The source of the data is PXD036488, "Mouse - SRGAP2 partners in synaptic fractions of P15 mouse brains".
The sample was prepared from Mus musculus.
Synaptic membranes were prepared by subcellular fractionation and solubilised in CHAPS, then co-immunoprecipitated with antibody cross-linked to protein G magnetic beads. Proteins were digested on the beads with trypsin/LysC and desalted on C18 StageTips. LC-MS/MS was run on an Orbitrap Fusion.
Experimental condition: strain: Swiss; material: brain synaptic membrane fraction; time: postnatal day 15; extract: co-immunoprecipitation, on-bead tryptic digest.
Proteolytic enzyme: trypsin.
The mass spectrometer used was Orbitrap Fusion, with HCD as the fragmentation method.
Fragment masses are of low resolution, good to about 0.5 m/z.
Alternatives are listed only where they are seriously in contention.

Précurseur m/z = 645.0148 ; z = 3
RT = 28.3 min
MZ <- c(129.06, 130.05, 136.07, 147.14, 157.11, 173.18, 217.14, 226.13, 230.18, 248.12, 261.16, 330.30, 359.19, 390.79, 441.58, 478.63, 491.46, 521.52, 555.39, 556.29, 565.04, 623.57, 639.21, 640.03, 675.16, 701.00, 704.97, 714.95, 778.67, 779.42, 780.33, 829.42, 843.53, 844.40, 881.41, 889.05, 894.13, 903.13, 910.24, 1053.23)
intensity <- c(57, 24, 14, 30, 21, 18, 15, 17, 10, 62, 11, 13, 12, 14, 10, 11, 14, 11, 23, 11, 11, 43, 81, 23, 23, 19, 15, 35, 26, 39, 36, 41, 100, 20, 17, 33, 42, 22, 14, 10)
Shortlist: {"RPPGFSPFRSVTVQETK": "99%"}
Mods: none
Formula: C87H137N25O25
Explained intensity: 53%
Backbone bonds with an ion: 6 of 16
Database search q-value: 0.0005
Measured neutral mass: 1932.023 Da
Stretches of unproven order: P2-F5, S6-V13
Identified fragments: a1 or y1-H2O (129.06), y1 (147.14), a2 (226.13), y2-H2O (230.18), y2 (248.12), y3-H2O (359.19), b5 (555.39), b5 iso1 (556.29), parent-H2O+++ (639.21), b13++ (714.95), b14++ (779.42), b15++ (843.53), y16++ (889.05), b16++ (894.13)